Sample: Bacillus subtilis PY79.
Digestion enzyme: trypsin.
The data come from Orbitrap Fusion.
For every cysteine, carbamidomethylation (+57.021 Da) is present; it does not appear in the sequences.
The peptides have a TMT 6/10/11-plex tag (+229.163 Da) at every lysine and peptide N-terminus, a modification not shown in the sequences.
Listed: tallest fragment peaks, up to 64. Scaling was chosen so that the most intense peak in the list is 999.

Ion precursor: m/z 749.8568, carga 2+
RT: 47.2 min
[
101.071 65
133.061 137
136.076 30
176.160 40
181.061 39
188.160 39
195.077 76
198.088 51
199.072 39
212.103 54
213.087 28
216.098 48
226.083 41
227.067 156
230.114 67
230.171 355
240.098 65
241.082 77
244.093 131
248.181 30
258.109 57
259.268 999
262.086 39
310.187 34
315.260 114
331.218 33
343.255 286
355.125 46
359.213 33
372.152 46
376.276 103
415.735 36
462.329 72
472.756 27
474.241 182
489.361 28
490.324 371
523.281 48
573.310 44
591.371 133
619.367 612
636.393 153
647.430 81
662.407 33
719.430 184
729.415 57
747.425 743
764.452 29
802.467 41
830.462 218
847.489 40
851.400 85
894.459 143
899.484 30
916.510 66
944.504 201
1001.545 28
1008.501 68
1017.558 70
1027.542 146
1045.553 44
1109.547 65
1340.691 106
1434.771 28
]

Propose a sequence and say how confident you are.
LFEQM(ox)NTQEN (confident)

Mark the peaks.
101.07 -> immonium Q, 133.06 -> y1, 230.17 -> tag ion, 244.09 -> y2-H2O, 315.26 -> a1, 343.26 -> b1, 372.15 -> y3-H2O, 462.33 -> a2, 490.32 -> b2, 591.37 -> a3, 619.37 -> b3, 719.43 -> a4, 729.42 -> b4-H2O, 747.43 -> b4, 830.46 -> b5-CH4SO, 894.46 -> b5, 944.50 -> b6-CH4SO, 1008.50 -> b6, 1045.55 -> b7-CH4SO, 1109.55 -> b7

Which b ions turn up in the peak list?
b1, b2, b3, b4, b5, b6 and b7.

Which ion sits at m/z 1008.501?
The ion at m/z 1008.501 is b6, corresponding to the first 6 residues (LFEQMN), charge 1+.

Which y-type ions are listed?
y1.